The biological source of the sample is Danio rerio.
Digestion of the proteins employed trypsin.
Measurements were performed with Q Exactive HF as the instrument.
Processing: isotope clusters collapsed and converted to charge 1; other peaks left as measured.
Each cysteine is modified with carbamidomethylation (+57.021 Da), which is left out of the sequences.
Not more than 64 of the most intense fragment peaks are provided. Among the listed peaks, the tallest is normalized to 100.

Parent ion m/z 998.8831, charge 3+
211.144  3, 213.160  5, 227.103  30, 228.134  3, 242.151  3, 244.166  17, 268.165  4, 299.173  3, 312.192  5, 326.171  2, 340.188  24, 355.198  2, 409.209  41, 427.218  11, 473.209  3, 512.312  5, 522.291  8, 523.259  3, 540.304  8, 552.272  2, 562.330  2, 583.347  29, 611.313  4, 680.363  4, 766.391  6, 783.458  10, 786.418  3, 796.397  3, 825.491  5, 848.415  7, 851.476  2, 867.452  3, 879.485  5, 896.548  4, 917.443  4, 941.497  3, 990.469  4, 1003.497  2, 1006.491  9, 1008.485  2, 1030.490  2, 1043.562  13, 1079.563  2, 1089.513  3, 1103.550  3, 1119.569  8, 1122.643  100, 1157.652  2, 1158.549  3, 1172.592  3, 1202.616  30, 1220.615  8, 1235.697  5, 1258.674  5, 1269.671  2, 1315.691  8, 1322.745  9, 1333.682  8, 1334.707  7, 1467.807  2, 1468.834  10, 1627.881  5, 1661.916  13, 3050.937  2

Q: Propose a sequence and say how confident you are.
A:
  IVYM[+15.9949]PDISAITLPEISLPEISLPEIPK | 0.99

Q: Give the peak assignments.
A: 244.166 (y2) | 583.347 (y5) | 783.458 (y7) | 896.548 (y8) | 1122.643 (y10) | 1322.745 (y12) | 1661.916 (y15) | 213.160 (b2) | 523.259 (b4) | 848.415 (b7) | 1006.491 (b9) | 1119.569 (b10) | 1220.615 (b11) | 1333.682 (b12) | 879.485 (y16-NH3(2+)) | 917.443 (b8-H2O) | 1202.616 (b11-H2O) | 1315.691 (b12-H2O) | 211.144 (int(LP)) | 227.103 (int(PE)) | 312.192 (int(TLP)) | 326.171 (int(PDI)) | 340.188 (int(LPE)) | 427.218 (int(PEIS)) | 473.209 (int(M[+15.9949]PDI)) | 540.304 (int(PEISL))